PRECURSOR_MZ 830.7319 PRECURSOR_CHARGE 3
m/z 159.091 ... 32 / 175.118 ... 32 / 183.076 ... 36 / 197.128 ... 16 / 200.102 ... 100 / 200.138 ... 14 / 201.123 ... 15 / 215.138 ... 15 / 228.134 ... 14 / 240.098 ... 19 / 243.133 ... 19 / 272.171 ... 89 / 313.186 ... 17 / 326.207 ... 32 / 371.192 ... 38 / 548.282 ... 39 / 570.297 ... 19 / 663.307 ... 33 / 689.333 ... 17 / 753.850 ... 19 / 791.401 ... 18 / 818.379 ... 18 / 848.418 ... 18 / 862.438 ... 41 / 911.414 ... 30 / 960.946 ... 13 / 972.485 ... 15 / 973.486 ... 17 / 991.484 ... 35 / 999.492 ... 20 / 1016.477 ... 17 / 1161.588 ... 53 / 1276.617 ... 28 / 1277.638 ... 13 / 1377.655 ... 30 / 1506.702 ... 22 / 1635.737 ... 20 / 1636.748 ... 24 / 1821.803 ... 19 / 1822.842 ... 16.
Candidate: unknown
Measured neutral mass: 2489.174 Da

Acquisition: Proteolysis: trypsin. Mass spectrometer: Orbitrap Fusion Lumos.